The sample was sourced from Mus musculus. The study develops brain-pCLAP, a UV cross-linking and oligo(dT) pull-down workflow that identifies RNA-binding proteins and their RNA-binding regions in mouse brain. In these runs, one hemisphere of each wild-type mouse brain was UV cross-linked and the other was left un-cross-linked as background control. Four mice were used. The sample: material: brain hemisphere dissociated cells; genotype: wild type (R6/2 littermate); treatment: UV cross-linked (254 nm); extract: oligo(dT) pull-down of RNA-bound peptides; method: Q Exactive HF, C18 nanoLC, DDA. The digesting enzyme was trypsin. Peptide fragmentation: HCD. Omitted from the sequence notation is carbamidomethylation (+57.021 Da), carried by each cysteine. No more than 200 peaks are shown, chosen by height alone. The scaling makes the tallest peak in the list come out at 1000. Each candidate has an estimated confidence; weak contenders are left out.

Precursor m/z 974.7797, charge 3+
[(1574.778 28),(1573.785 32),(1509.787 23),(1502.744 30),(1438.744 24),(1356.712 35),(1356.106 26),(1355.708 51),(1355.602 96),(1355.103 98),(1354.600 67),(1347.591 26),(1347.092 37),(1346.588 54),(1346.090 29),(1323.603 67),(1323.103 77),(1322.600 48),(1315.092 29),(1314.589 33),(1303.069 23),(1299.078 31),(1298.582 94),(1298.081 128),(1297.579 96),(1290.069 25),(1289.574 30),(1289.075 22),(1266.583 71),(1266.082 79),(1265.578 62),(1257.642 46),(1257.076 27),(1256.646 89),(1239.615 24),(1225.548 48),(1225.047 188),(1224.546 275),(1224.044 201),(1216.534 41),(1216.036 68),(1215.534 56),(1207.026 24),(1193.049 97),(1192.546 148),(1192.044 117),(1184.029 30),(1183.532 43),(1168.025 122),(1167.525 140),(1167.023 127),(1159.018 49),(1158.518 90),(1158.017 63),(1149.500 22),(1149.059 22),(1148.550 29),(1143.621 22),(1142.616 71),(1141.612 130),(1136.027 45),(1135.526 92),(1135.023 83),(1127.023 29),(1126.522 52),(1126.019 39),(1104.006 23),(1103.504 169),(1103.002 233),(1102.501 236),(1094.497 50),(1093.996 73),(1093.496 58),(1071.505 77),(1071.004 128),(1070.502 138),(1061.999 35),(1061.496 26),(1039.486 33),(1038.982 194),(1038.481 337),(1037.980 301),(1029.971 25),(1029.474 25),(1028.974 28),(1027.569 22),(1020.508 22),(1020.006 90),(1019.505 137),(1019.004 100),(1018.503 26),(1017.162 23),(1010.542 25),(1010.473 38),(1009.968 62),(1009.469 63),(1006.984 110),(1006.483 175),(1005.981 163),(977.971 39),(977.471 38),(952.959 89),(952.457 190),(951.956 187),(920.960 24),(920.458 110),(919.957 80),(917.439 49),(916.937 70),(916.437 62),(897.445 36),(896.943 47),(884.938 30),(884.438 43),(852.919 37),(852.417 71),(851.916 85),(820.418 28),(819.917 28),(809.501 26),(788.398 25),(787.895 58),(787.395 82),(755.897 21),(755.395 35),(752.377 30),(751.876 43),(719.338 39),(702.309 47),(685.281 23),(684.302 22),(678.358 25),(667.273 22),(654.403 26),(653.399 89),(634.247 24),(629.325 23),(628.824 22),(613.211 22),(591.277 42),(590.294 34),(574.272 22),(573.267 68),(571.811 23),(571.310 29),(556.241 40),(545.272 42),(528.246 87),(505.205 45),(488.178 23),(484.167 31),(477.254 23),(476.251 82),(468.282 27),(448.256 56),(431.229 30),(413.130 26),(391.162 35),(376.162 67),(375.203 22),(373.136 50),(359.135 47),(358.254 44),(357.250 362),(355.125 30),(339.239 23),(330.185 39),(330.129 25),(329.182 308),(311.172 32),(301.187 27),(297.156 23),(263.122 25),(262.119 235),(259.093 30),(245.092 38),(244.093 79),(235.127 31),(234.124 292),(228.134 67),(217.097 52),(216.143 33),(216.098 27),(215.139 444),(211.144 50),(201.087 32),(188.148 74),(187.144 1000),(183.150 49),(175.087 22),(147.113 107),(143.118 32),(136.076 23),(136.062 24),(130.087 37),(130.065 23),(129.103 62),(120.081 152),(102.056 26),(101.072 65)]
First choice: TLNFNEEGDAEEAM[+15.9949]VDNW[+31.9898]RPAQPLK
Certainty: 0.90
Monoisotopic mass: 2921.3138 Da
Precursor error: +1.2 ppm
Share of listed intensity explained: 89%
Backbone bonds with an ion: 20 of 24
From protein: Carbonic anhydrase 2 (Ca2, P00920)
Order not shown by the fragments: T1-L2, P20-Q22, P23-L24
Fragment assignments: 187.144 [a2]; 215.139 [b2]; 357.250 [y3]; 1038.481 [y18++ 13C]; 329.182 [b3]; 1037.980 [y18++]; 234.124 [internal-NF-CO]; 1224.546 [y21++ 13C]; 1102.501 [y19++]; 262.119 [internal-NF]; 1103.002 [y19++ 13C]; 1224.044 [y21++]; 1038.982 [y18++ 13C2]; 952.457 [y16++ 13C]; 1225.047 [y21++ 13C2]; 951.956 [y16++]; 1006.483 [y18-CH4SO++ 13C]; 1103.504 [y19++ 13C2]; 1005.981 [y18-CH4SO++]; 120.081 [F immonium]; 1192.546 [y21-CH4SO++ 13C]; 1167.525 [y20++ 13C]; 1070.502 [y19-CH4SO++]; 1141.612 [y9]; 1298.081 [y22++ 13C]; 1071.004 [y19-CH4SO++ 13C]; 1167.023 [y20++]; 1168.025 [y20++ 13C2]; 1192.044 [y21-CH4SO++]; 1006.984 [y18-CH4SO++ 13C2]; 920.458 [y16-CH4SO++ 13C]; 147.113 [y1]; 1355.103 [y23++ 13C]; 1193.049 [y21-CH4SO++ 13C2]; 1355.602 [y23++ 13C2]; 1297.579 [y22++]; 1298.582 [y22++ 13C2]; 1135.526 [y20-CH4SO++ 13C]; 1158.518 [y20-H2O++ 13C]; 952.959 [y16++ 13C2]; 653.399 [y6]; 1256.646 [y10]; 851.916 [y14++]; 1135.023 [y20-CH4SO++]; 787.395 [y13++]; 476.251 [b4]; 919.957 [y16-CH4SO++]; 244.093 [internal-NE]; 1266.082 [y22-CH4SO++ 13C]; 1323.103 [y23-CH4SO++ 13C]; 1071.505 [y19-CH4SO++ 13C2]; 188.148 [a2 13C]; 1093.996 [y19-H2O++ 13C]; 852.417 [y14++ 13C]; 1266.583 [y22-CH4SO++ 13C2]; 1142.616 [y9 13C]; 916.937 [y15++ 13C]; 573.267 [b5-NH3]; 1216.036 [y21-NH3++ 13C]; 1323.603 [y23-CH4SO++ 13C2]; 376.162 [internal-NFN]; 228.134 [internal-LN]; 1354.600 [y23++]; 101.072 [Q immonium]; 1009.469 [y17++]; 1158.017 [y20-H2O++]; 129.103 [y1-H2O]; 916.437 [y15++]; 1265.578 [y22-CH4SO++]; 1009.968 [y17++ 13C]; 787.895 [y13++ 13C]; 1093.496 [y19-H2O++]; 1215.534 [y21-NH3++]; 448.256 [a4]; 1346.588 [y23-NH3++ 13C]; 1355.708 [y11]; 1094.497 [y19-H2O++ 13C2]; 373.136 [internal-NEE]; 211.144 [internal-PL]; 1159.018 [y20-H2O++ 13C2]; 917.439 [y15++ 13C2]; 183.150 [internal-PL-CO]; 1322.600 [y23-CH4SO++]; 1225.548 [y21++ 13C3]; 702.309 [b6-NH3]; 1257.642 [y10 13C]; 505.205 [internal-NFNE]; 1136.027 [y20-CH4SO++ 13C2]; 358.254 [y3 13C]; 751.876 [y12++]; 884.438 [y15-CH4SO++]; 1216.534 [y21-NH3++ 13C2]; 719.338 [b6]; 977.971 [y17-CH4SO++ 13C]; 330.185 [b3 13C]; 977.471 [y17-CH4SO++]; 1010.473 [y17++ 13C2]; 1347.092 [y23-NH3++ 13C2]; 130.087 [y1-NH3]; 852.919 [y14++ 13C2]; 755.395 [y13-CH4SO++]; 391.162 [internal-FNE]; 1356.712 [y11 13C]; 590.294 [b5]; 216.143 [b2 13C]; 1039.486 [y18++ 13C3]; 1573.785 [y13]; 201.087 [internal-AE]; 311.172 [b3-H2O]; 1299.078 [y22++ 13C3]; 235.127 [internal-NF-CO 13C]; 884.938 [y15-CH4SO++ 13C]; 752.377 [y12++ 13C]; 355.125 [internal-NEE-H2O]; 259.093 [internal-EE]; 1289.574 [y22-NH3++ 13C]; 1502.744 [y12]; 571.310 [y9++]; 1346.090 [y23-NH3++]; 1028.974 [y18-H2O++]; 820.418 [y14-CH4SO++ 13C]; 819.917 [y14-CH4SO++]; 1574.778 [y13 13C]; 216.098 [internal-NE-CO]; 301.187 [a3]; 468.282 [y4-NH3]; 654.403 [y6 13C]; 1347.591 [y23-NH3++ 13C3]; 1356.106 [y23++ 13C3]; 809.501 [y7]; 102.056 [E immonium]; 330.129 [internal-AEE]; 678.358 [y11++]; 263.122 [internal-NF 13C]; 1029.971 [y18-H2O++ 13C2]; 788.398 [y13++ 13C2]; 1290.069 [y22-NH3++ 13C2]; 1010.542 [y8-NH3]; 1029.474 [y18-H2O++ 13C]; 1239.615 [y10-NH3]; 1438.744 [y12-CH4SO]; 920.960 [y16-CH4SO++ 13C2]; 477.254 [b4 13C]; 629.325 [y10++ 13C]; 1509.787 [y13-CH4SO]; 297.156 [internal-PAQ]; 1104.006 [y19++ 13C3]; 571.811 [y9++ 13C]; 339.239 [y3-H2O]; 1289.075 [y22-NH3++]; 1027.569 [y8]; 1143.621 [y9 13C2]; 574.272 [b5-NH3 13C]; 375.203 [internal-LNF]; 628.824 [y10++]; 755.897 [y13-CH4SO++ 13C]